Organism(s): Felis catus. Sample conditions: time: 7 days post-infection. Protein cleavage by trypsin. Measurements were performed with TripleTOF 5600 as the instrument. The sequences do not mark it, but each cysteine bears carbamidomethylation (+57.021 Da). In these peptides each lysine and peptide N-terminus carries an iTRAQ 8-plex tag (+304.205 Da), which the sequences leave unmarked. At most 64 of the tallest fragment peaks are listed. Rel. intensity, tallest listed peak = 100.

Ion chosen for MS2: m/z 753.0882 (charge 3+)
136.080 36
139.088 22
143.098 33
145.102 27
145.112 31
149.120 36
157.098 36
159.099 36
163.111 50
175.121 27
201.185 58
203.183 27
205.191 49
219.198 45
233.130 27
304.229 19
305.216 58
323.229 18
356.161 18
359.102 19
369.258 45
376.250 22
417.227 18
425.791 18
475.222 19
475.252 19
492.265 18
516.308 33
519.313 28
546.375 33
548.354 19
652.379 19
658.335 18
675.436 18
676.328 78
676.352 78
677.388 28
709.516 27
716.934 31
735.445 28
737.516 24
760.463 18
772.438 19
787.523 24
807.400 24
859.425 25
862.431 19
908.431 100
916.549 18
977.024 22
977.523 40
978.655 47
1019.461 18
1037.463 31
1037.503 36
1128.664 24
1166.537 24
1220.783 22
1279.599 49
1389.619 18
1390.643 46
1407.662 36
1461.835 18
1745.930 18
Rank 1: KLQLEETMPSPYGR (prob. 99%)
Error: +1.3 ppm; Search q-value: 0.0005; Source protein: DNA topoisomerase 2 (TOP2B, A0ABI7X2W7); Protein positions: 1225-1238; Observed mass: 2256.243 Da
Fragment matches:
  175.121 y1
  305.216 intact tag
  369.258 b1++
  475.222 y4-NH3
  492.265 y4
  546.375 b4++
  658.335 y6-H2O
  676.352 y6
  709.516 a1
  716.934 b7-H2O++
  737.516 b1
  908.431 y8
  978.655 b3
  1019.461 y9-H2O
  1037.463 y9
  1166.537 y10
  1220.783 b5
  1279.599 y11
  1390.643 y12-NH3
  1407.662 y12